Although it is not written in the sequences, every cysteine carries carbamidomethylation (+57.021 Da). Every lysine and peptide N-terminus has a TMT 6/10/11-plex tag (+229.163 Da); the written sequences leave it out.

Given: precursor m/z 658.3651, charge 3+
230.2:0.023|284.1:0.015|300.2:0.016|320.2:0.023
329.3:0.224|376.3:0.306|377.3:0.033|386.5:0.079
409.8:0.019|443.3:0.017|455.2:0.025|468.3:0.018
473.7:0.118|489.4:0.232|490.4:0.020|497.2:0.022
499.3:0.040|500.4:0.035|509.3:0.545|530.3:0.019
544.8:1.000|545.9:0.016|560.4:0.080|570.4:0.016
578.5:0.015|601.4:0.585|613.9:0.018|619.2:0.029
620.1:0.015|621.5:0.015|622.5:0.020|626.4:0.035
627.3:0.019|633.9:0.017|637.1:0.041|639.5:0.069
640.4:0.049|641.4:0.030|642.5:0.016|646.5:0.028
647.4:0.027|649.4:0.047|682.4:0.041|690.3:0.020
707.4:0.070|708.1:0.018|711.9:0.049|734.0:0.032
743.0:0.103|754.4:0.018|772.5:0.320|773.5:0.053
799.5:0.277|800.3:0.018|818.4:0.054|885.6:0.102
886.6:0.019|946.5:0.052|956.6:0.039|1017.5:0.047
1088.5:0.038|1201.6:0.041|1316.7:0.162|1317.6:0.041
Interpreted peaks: 376.3 [y1 +K] | 489.4 [y2 +L] | 560.4 [y3 +A] | 329.3 [y4++ +P] | 772.5 [y5 +D] | 885.6 [y6 +L] | 956.6 [y7 +A] | 619.2 [b3 +EME] | 690.3 [b4 +A] | 818.4 [b5 +Q] | 946.5 [b6 +Q] | 473.7 [b6++] | 1017.5 [b7 +A] | 509.3 [b7++] | 1088.5 [b8 +A] | 544.8 [b8++] | 1201.6 [b9 +L] | 601.4 [b9++] | 1316.7 [b10 +D] | 707.4 [b11++ +P] | 639.5 [y4-H2O] | 377.3 [y1 13C] | 620.1 [b3 13C] | 773.5 [y5 13C] | 886.6 [y6 13C] | 1317.6 [b10 13C]
Hits:
1. EMEAQQAALDPALK (prob. 99%)
Precursor mass error: +1.5 ppm | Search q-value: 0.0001 | Protein match: Homeobox protein cut-like 1 (CUX1, P39880) | Residues: 716-729 | Measured neutral mass: 1972.073 Da

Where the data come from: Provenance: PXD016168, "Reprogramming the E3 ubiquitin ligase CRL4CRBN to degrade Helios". The sample is from Homo sapiens. The sample: run type: fraction series; strain: Jurkat; material: cells; health: T-cell acute lymphoblastic leukemia cell line; time: 4 hours; tmt channels: vehicle (DMSO) x3, ALV1 1 µM, ALV2 1 µM; fraction: 3. Enzyme used for proteolysis: trypsin. Fragmentation by CID; spectra measured on Orbitrap Fusion Lumos. Expect fragment mass errors of up to 0.5 m/z.